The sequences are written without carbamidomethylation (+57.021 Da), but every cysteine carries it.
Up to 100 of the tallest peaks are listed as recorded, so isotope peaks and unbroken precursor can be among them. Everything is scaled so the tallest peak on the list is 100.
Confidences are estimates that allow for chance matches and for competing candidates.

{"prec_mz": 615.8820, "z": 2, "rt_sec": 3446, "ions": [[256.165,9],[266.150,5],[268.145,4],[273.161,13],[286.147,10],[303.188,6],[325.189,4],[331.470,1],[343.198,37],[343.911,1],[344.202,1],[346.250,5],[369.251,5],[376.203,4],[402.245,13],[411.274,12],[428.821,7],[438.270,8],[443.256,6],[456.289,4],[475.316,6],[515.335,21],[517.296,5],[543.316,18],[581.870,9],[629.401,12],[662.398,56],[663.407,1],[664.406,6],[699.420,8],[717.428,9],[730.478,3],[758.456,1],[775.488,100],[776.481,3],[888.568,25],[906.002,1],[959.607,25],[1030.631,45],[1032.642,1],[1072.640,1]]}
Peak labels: {"402.245": "y3 +VQR", "515.335": "y4 +L", "662.398": "y5 +F", "775.488": "y6 +L", "888.568": "y7 +I", "959.607": "y8 +A", "1030.631": "y9 +A", "343.198": "b4", "456.289": "b5 +I", "286.147": "y2-17", "758.456": "y6-17", "325.189": "b4-18", "438.270": "b5-18", "256.165": "int LAA", "369.251": "int LAAI", "344.202": "b4 M+1", "663.407": "y5 M+1"}
Best hit: SLAAILFLVQR, 99%
PTMs: none
Mass error: -0.1 ppm
Backbone bonds with an ion: 7 of 10
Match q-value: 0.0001
Order taken from the database: S1-L2, V9-R11

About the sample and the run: organism=Flavobacterium johnsoniae. The sample was digested using trypsin. The data come from timsTOF Pro.